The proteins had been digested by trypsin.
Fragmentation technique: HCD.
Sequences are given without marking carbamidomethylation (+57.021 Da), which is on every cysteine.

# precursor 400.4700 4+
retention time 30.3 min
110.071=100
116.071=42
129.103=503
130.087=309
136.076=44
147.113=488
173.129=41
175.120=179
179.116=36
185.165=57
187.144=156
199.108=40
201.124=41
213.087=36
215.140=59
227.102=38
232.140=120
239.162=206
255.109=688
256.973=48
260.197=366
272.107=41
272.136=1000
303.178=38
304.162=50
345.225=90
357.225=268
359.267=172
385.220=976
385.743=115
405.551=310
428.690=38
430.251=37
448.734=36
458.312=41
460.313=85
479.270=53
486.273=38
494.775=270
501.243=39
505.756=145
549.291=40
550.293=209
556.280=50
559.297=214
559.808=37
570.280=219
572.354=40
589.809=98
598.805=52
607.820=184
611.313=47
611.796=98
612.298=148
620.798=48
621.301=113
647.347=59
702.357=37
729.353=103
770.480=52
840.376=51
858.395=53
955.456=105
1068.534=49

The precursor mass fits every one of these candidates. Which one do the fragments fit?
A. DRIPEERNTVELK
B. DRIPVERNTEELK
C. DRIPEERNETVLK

C fits best.

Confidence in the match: 99%
What each peak is:
272.136,b2+
385.220,b3+
255.109,b2-NH3+
129.103,y1-H2O+
147.113,y1+
260.197,y2+
405.551,y10+++
130.087,y1-NH3+
494.775,y8++
357.225,a3+
570.280,b9++
559.297,y9++
550.293,y9-H2O++
607.820,y10++
359.267,y3+
612.298,b10-H2O++ isotope
505.756,b8++
611.796,b10-H2O++
460.313,y4+
620.798,b10++
611.313,b5+
201.124,int TV
173.129,int TV-CO
199.108,int PE-CO
501.243,int RNET
227.102,int PE
430.251,y7++
448.734,b7++